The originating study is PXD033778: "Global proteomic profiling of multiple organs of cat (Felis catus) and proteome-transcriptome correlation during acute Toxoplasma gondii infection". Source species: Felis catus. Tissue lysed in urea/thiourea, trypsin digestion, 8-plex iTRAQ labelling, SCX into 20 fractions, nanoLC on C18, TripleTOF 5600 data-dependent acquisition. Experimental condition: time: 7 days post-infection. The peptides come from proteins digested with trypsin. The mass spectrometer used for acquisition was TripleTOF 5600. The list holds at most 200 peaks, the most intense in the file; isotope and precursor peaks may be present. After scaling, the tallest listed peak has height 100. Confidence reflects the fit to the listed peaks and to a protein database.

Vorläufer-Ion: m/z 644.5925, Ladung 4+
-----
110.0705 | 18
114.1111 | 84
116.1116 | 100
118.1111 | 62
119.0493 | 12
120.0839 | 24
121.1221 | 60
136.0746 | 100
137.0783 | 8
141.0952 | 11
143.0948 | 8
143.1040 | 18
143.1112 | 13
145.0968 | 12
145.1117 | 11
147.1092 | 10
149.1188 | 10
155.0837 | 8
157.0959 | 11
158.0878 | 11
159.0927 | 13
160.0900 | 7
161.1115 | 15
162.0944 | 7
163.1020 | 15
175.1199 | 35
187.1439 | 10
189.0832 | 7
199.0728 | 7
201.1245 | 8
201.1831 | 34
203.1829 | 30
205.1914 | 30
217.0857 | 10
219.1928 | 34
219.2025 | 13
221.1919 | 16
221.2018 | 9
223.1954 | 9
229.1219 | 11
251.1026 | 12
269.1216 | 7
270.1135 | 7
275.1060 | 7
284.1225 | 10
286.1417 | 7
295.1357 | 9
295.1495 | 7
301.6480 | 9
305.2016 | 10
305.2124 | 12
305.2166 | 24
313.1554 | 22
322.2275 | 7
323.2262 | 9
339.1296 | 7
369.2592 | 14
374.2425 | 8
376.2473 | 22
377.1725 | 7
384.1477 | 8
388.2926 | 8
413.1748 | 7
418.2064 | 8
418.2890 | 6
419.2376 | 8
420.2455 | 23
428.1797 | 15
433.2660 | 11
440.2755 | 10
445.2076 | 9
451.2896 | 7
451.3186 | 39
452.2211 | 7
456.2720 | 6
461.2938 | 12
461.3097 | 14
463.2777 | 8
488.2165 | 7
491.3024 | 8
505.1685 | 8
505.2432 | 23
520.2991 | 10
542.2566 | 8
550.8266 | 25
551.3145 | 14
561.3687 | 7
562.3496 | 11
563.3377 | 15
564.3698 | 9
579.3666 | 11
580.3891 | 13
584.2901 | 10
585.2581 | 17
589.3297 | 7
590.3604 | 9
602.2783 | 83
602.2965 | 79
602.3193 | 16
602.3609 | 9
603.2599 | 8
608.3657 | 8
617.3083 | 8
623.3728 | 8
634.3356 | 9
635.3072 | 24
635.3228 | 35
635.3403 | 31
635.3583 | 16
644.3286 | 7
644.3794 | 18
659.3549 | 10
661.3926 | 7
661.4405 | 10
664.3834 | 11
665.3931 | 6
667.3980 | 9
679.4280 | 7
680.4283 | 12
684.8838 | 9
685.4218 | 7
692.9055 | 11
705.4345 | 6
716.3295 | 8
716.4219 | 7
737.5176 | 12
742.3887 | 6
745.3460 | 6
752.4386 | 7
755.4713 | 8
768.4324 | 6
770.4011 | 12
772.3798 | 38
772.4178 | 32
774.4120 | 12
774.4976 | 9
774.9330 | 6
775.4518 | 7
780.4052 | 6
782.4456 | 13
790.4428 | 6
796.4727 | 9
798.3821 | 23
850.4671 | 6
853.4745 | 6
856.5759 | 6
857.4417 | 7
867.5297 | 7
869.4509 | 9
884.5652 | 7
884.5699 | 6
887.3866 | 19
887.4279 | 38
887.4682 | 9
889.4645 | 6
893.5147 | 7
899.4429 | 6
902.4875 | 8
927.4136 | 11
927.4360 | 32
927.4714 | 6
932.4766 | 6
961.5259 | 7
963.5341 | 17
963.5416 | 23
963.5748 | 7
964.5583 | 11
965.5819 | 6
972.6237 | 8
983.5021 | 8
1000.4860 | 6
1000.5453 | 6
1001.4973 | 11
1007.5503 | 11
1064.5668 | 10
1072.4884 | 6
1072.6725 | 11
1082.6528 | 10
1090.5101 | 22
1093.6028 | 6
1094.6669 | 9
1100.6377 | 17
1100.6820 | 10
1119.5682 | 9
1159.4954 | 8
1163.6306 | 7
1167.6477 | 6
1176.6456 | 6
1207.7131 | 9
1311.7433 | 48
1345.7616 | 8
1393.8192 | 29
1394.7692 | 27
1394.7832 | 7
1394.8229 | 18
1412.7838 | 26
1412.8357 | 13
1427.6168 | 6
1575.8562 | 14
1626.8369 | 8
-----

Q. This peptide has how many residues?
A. 17 amino acid residues.

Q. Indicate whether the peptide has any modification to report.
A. Yes; an iTRAQ 8-plex tag on the N-terminus and an iTRAQ 8-plex tag on K1.

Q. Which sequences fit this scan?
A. (+304.21)-K(+304.21)FSEPNTYIDGLPSQDR
Probability correct: 0.99
Other contenders: -

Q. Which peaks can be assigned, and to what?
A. reporter ion = 116.1116; imm. Y = 136.0746; reporter ion = 114.1111; y5 = 602.2965; reporter ion = 118.1111; reporter ion = 121.1221; b6 = 1311.7433; y8 = 887.4279; y7 = 772.3798; y1 = 175.1199; b7-H2O = 1394.7692; b7 = 1412.7838; b4^2 = 550.8266; y4 = 505.2432; y5-NH3 = 585.2581; b4 = 1100.6377; internal SEPN = 428.1797; b8 = 1575.8562; b1^2 = 369.2592; b1 = 737.5176; cleaved tag = 305.2124; y5-H2O = 584.2901; b4-H2O = 1082.6528; y5^2 = 301.6480; b5-H2O^2 = 590.3604; y3 = 418.2064; imm. Y M+1 = 137.0783; b10^2 = 902.4875; internal IDG = 286.1417; y4-NH3 = 488.2165; a2 = 856.5759; b2 = 884.5699; y9 = 1000.4860

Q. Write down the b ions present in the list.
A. b1, b2, b4, b6, b7, b8 and b10.

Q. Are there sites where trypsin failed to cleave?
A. Uncut after K1; total 1.

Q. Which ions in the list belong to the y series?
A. y1, y3, y4, y5, y7, y8 and y9.